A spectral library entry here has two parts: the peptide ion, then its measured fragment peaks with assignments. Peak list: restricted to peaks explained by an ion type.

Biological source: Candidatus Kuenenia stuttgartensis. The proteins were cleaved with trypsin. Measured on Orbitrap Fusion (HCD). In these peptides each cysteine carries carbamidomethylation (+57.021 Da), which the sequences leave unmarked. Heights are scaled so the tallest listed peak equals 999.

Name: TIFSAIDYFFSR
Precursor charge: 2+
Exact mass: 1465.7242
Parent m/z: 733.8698
                 MZ  relative abundance               label
            187.145                 999                  a2
           1252.605                 817                 y10
           1105.536                 519                  y9
            834.382                 435                  y6
            719.354                 433                  y5
            947.466                 401                  y7
            215.140                 388                  b2
           1018.504                 323                  y8
            120.081                 159          immonium F
            556.291                 111                  y4
            207.114                  73          int(FS-CO)
            217.098                  68         int(FS-H2O)
            235.109                  63             int(FS)
            362.209                  52                  b3
            409.222                  49                  y3
            502.267                  48              b5-H2O
           1234.596                  47             y10-H2O
            175.120                  46                  y1
Estimated confidence: 99%

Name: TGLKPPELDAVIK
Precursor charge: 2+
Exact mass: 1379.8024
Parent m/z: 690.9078
                 MZ  relative abundance               label
            981.567                 999                  y9
            129.103                 612              y1-H2O
            491.287                 114                y9++
            884.513                 104                  y8
           1121.626                  97                 b11
            242.188                  87              y2-H2O
           1022.557                  81                 b10
            260.198                  78                  y2
            555.335                  70               y10++
            147.114                  66                  y1
            552.270                  57          int(PPELD)
            430.305                  56                  y4
            476.263                  55                b9++
            963.556                  52              y9-H2O
            272.162                  49                  b3
            511.782                  48               b10++
            623.307                  41         int(PPELDA)
            951.519                  38                  b9
            497.311                  35                  b5
            400.258                  32                  b4
           1109.662                  31                 y10
            159.077                  31                  b2
           1234.710                  31                 b12
            130.087                  27              y1-NH3
            658.417                  20                  y6
            545.332                  17                  y5
            437.242                  16           int(PPEL)
            787.460                  15                  y7
            382.247                  15              b4-H2O
Estimated confidence: 99%

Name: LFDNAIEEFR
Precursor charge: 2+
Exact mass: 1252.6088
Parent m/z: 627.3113
                 MZ  relative abundance               label
            993.469                 999                  y8
            233.166                 535                  a2
            693.360                 466                  y5
            580.276                 370                  y4
            878.442                 370                  y7
            120.082                 369          immonium F
            764.398                 238                  y6
           1140.538                 208                  y9
            322.189                 183                  y2
            261.161                 125                  b2
            976.442                 121              y8-NH3
            451.232                 117                  y3
            175.120                  78                  y1
            301.116                  65            int(DNA)
            561.270                  60                  b5
            376.189                  59                  b3
           1123.511                  55              y9-NH3
            448.185                  49           int(FDNA)
            861.415                  45              y7-NH3
            377.148                  44            int(FDN)
            544.243                  43              b5-NH3
            263.104                  41             int(FD)
            230.078                  37             int(DN)
            473.206                  36              b4-NH3
            562.265                  34              y4-H2O
            975.458                  32              y8-H2O
            305.163                  27              y2-NH3
            414.200                  24           int(DNAI)
            533.275                  21                  a5
            299.173                  20            int(NAI)
            235.109                  19          int(FD-CO)
            158.093                  18              y1-NH3
            186.088                  17             int(NA)
            490.232                  15                  b4
Estimated confidence: 99%

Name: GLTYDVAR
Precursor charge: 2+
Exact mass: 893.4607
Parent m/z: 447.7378
                 MZ  relative abundance               label
            143.119                 999                  a2
            460.254                 996                  y4
            724.366                 989                  y6
            623.318                 752                  y5
            345.226                 590                  y3
            237.125                 410          int(TY-CO)
            175.120                 288                  y1
            171.114                 281                  b2
            136.076                 189          immonium Y
            246.157                 126                  y2
            229.131                 108              y2-NH3
            380.147                 102            int(TYD)
            272.162                  87                  b3
            438.734                  72             p-H2O++
            254.151                  69              b3-H2O
            158.093                  57              y1-NH3
            265.120                  53             int(TY)
            247.109                  51         int(TY-H2O)
            443.227                  47              y4-NH3
            706.356                  47              y6-H2O
            279.099                  46             int(YD)
            328.200                  36              y3-NH3
            410.224                  35            y7-H2O++
            312.163                  30                y5++
            353.681                  29            y6-H2O++
            215.104                  26             int(DV)
            187.109                  25          int(DV-CO)
            378.168                  23            int(YDV)
Estimated confidence: 99%